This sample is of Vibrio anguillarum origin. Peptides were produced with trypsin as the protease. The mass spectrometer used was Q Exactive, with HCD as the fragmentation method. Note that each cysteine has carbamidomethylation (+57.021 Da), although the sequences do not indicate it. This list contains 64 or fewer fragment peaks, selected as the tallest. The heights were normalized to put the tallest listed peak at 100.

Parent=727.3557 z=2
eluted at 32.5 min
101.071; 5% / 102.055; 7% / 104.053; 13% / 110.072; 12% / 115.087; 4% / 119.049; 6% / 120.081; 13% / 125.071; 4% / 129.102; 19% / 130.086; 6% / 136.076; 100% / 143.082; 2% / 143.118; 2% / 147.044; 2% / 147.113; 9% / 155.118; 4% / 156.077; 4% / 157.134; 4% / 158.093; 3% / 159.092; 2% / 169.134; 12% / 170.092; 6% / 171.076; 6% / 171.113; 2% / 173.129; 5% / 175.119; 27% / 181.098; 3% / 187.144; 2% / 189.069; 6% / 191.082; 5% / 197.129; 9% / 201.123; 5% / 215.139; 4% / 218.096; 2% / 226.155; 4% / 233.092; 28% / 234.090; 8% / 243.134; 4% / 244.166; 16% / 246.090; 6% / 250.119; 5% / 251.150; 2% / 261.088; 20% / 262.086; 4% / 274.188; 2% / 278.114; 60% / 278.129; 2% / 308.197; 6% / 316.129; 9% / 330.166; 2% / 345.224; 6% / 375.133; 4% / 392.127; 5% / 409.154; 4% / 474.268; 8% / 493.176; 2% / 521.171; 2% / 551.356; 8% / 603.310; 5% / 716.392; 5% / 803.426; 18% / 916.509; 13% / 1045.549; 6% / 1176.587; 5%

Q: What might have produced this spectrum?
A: YNMELSLEEAVR [almost certain, 99%]

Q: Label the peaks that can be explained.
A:
| m/z | ion |
|---|---|
| 175.119 | y1 |
| 274.188 | y2 |
| 345.224 | y3 |
| 474.268 | y4 |
| 603.310 | y5 |
| 716.392 | y6 |
| 803.426 | y7 |
| 916.509 | y8 |
| 1045.549 | y9 |
| 1176.587 | y10 |
| 278.114 | b2 |
| 409.154 | b3 |
| 158.093 | y1-NH3 |
| 261.088 | b2-NH3 |
| 392.127 | b3-NH3 |
| 521.171 | b4-NH3 |
| 250.119 | a2 |
| 143.118 | AV-CO internal |
| 171.113 | AV internal |
| 173.129 | LS-CO internal |
| 201.123 | LS internal |
| 215.139 | EL-CO internal |
| 218.096 | NM-CO internal |
| 243.134 | EL internal |
| 246.090 | NM internal |
| 330.166 | ELS internal |
| 375.133 | NME internal |
| 102.055 | imm E |
| 104.053 | imm M |
| 136.076 | imm Y |

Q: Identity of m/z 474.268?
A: That's y4 at m/z 474.268, in other words the last 4 residues (EAVR), charge 1+.

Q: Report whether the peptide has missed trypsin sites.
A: No missed cleavages.

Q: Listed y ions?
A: y1, y2, y3, y4, y5, y6, y7, y8, y9 and y10.

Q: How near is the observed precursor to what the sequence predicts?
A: Theoretical m/z 727.3532; mass error +3.4 ppm.